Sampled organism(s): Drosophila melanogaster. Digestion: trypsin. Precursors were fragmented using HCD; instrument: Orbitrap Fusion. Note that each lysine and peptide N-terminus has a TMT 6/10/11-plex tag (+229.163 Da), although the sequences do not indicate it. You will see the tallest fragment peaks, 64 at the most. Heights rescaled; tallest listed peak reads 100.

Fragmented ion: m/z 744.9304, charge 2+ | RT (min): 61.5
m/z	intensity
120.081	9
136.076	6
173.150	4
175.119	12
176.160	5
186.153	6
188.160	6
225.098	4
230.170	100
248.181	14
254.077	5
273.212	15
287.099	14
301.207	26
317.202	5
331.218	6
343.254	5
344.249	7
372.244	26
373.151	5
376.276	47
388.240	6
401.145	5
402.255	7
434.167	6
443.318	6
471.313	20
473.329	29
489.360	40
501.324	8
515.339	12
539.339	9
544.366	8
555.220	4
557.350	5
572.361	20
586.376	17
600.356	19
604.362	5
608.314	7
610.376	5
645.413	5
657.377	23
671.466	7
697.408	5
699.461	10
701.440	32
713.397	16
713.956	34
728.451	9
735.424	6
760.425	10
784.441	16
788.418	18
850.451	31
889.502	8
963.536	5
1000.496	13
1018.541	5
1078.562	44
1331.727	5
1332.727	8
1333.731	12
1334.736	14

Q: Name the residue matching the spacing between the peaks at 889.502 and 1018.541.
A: The interval measures 129.039 and matches glutamate (E), residue mass 129.043.

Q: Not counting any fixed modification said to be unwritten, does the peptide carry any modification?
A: The answer is no.

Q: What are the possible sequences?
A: AAVEGMPDIK (near certain)

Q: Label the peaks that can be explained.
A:
  376.28 y1
  489.36 y2
  701.44 y4
  889.50 y6
  1018.54 y7
  301.21 b1
  372.24 b2
  471.31 b3
  600.36 b4
  657.38 b5
  788.42 b6
  1000.50 b8
  586.38 y3-H2O
  273.21 a1
  344.25 a2
  443.32 a3
  572.36 a4
  760.43 a6
  230.17 cleaved tag